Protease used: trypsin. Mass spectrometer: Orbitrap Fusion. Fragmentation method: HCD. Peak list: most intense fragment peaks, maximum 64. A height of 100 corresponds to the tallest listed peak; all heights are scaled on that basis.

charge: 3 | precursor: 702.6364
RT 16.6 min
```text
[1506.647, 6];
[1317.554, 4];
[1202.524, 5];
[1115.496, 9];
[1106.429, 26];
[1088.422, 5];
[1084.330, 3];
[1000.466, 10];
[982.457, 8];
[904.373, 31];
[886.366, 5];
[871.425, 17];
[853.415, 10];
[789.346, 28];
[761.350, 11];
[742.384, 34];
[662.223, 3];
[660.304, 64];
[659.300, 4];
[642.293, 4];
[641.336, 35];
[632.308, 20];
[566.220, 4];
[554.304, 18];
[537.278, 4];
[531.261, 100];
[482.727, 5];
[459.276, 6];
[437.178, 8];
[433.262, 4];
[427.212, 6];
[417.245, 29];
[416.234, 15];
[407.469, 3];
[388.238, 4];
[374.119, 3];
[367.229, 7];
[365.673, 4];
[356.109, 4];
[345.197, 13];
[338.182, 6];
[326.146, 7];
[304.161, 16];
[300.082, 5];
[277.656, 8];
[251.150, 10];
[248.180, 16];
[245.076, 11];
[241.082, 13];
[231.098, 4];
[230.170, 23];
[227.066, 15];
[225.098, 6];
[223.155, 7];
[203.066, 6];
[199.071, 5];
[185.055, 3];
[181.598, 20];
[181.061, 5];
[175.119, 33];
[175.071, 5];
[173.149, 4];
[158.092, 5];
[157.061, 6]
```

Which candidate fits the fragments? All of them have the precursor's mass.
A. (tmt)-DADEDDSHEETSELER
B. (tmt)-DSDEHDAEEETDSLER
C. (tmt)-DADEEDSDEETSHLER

Answer: C
Matched ions (b and y): 7 for A, 4 for B and 19 for C.

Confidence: firm
Matched peaks: y1-NH3 = 158.092; int(DS-CO) = 175.071; y1 = 175.119; int(DS-H2O) = 185.055; int(DS) = 203.066; int(HL-CO) = 223.155; int(SH) = 225.098; int(DE-H2O) = 227.066; whole tag = 230.170; int(ET) = 231.098; int(DE) = 245.076; int(HL) = 251.150; y4 2+ = 277.656; y2 = 304.161; int(TSH) = 326.146; int(SHL) = 338.182; b1 = 345.197; int(DEE-H2O) = 356.109; int(DEE) = 374.119; a2 = 388.238; b2 = 416.234; y3 = 417.245; y7-H2O 2+ = 427.212; b3 = 531.261; y4-NH3 = 537.278; y4 = 554.304; a4 = 632.308; y5 = 641.336; b4-H2O = 642.293; b4 = 660.304; y6 = 742.384; a5 = 761.350; b5 = 789.346; y7-H2O = 853.415; y7 = 871.425; b6-H2O = 886.366; b6 = 904.373; y8-H2O = 982.457; y8 = 1000.466; b8-H2O = 1088.422; b8 = 1106.429; y9 = 1115.496; y10 = 1202.524; y11 = 1317.554